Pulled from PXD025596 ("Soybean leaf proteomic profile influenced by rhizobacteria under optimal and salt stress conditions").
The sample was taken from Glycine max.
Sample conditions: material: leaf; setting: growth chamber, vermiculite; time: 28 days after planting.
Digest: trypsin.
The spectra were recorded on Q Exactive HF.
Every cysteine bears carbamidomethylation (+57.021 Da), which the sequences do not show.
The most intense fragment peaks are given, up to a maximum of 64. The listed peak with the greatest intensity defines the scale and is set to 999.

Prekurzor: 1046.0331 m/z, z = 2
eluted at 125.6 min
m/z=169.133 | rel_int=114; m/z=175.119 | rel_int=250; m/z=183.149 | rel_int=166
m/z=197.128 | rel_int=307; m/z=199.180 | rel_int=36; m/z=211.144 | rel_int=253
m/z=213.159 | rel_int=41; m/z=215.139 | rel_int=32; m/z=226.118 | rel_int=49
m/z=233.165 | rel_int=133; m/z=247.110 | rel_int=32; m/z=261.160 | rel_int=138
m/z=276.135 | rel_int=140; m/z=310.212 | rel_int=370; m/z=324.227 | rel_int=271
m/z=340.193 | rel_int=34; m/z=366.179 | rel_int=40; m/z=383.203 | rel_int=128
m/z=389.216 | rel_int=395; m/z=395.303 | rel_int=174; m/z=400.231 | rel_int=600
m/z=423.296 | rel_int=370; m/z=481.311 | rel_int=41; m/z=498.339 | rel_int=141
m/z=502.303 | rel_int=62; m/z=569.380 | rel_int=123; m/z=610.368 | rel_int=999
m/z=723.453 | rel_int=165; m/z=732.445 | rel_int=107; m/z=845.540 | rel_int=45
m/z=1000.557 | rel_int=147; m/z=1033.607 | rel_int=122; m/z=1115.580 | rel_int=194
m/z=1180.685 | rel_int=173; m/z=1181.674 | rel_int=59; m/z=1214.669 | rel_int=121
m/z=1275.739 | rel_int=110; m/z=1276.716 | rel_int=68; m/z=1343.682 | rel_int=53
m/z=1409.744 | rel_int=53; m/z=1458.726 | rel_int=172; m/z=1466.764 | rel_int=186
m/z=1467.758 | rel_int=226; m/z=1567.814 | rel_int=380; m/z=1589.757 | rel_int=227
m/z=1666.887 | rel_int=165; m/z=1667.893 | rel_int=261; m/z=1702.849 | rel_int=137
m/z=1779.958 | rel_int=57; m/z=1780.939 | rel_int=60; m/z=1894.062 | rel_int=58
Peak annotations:
175.119  y1 +R
400.231  y3 +PQ
610.368  y5 +PI
723.453  y6 +I
1000.557  y8 +NY
1115.580  y9 +D
1343.682  y11 +EV
1458.726  y12 +D
1589.757  y13 +M
1702.849  y14 +L
261.160  b2 +IF
389.216  b3 +Q
502.303  b4 +L
383.203  y3-NH3
233.165  a2
183.149  internal IP-CO
211.144  internal IP
226.118  internal PQ
276.135  internal FQ
324.227  internal IPI
Candidate peptides:
1. IFQLMDEVDNYIPIPQR | 0.99
Mods: none
Calculated monoisotopic mass: 2090.0507 Da
Error: +0.5 ppm
Backbone bonds with an ion: 11 of 16
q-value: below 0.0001
From protein: Elongation factor Tu, chloroplastic (TUFA, Q43467)
Protein's organism: Glycine max
Neutral mass: 2090.052 Da
Residues the ladder does not order: I1-F2, E7-V8, N10-Y11, P13-I14, P15-Q16
Probable co-eluting peptide: VPIIVTGNDFSTLYAPLIR (2+), giving b2 197.128, b3 310.212, b4 423.296, y4 498.339, y5 569.380, y6 732.445, y9 1033.607, y12 1409.744, y13 1466.764, y14 1567.814, y15 1666.887, y16 1779.958